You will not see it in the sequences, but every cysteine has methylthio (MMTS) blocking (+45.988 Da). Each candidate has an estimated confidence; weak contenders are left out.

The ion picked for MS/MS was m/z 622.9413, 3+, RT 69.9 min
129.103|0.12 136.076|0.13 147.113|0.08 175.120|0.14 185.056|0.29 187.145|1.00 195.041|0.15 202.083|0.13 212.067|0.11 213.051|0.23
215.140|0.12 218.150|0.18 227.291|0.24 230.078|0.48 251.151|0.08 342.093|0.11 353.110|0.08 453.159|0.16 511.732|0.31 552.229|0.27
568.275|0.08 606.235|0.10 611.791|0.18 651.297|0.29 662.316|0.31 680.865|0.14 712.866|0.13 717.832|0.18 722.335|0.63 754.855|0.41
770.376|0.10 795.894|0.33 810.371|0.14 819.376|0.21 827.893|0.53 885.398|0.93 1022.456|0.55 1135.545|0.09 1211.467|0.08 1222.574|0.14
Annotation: immonium Y 136.076, y1 175.120, a2 202.083, b2-H2O 212.067, b2-NH3 213.051, b2 230.078, internal LH 251.151, b3-NH3 342.093, y3 453.159, y8^2 511.732, y4 552.229, y9^2 568.275, y10^2 611.791, y5 651.297, y11^2 662.316, y12-NH3^2 717.832, y6 722.335, y13^2 754.855, y14-H2O^2 810.371, y14^2 819.376, y7 885.398, y8 1022.456, y9 1135.545, y10 1222.574
Putative IDs:
1) DNEGQTSLHYAVVCER	confident
Mods: only the fixed ones
Monoisotopic mass: 1865.8036 Da
Mass error: -0.8 ppm
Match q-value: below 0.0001

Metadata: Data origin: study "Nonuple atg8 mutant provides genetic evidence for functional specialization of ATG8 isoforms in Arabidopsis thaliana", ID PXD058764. This sample is of Arabidopsis thaliana origin. Experimental condition: strain: Col-0; material: seedlings, 7-day-old; extract: streptavidin pull-down of biotinylated proteins, on-bead trypsin digest. The proteins were cleaved with trypsin. Instrument used: Orbitrap Exploris 480. Fragmentation used: HCD.